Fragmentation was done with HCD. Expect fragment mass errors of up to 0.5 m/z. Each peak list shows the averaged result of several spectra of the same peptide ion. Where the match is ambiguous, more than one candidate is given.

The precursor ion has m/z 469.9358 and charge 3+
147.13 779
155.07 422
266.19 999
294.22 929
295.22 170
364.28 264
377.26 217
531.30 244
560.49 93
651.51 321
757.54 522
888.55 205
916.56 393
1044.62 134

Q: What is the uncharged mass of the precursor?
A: (m/z − 1.00728) × 3 = 1406.786 Da.

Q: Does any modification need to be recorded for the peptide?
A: Modifications to report: none.

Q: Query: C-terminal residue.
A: K, that is, lysine.

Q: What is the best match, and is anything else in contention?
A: IIHQHQLIMFK (99%)

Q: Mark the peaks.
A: y2+ = 294.22; y1+ = 147.13; b6+ = 757.54; y7+ = 916.56; y5+ = 651.51; b3+ = 364.28; y8+ = 1044.62

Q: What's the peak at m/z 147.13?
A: The ion at m/z 147.13 is y1+, corresponding to the last residue (K), charge 1+.

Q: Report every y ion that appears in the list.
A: y1, y2, y5, y7 and y8.

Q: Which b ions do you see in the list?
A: b3 and b6.